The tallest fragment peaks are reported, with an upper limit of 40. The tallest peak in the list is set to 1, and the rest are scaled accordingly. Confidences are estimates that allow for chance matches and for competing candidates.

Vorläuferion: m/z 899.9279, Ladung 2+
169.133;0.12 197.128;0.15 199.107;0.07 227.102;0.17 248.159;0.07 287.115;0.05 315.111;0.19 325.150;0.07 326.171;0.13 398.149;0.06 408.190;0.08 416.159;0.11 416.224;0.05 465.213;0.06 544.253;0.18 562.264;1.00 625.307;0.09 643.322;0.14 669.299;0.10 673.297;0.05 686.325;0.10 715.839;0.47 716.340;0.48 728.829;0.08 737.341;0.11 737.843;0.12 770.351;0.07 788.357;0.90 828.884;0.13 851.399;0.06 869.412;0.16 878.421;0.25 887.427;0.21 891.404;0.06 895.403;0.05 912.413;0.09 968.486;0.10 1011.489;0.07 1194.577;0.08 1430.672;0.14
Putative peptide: (+43.01)-VPEPGC(+57.02)TKVPEPGC(+57.02)TK, probability 0.75; or VPEPGC(+57.02)TK(+43.01)VPEPGC(+57.02)TK, probability 0.10; or anything else, probability 0.15
Precursor neutral mass: 1797.841 Da
Fragment annotation, assuming the first:
248.159  y2
408.190  y3
465.213  y4
562.264  y5
788.357  y7
887.427  y8
1430.672  y13
715.839  y13^2
828.884  y15^2
912.413  b8
1011.489  b9
544.253  y5-18
673.297  y6-18
770.351  y7-18
869.412  y8-18
891.404  p-17^2
169.133  int. VP-28
197.128  int. VP
199.107  int. PE-28
227.102  int. PE
315.111  int. PGC(+57.02)
326.171  int. VPE
416.159  int. PGC(+57.02)T
643.322  int. PGC(+57.02)TKV
716.340  y13^2 isotope

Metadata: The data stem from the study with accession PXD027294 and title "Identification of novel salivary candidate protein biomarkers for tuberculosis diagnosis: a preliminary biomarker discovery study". Species: Homo sapiens. Sample details: material: saliva. Digested with trypsin. The measurements used Q Exactive as the mass spectrometer and HCD for fragmentation.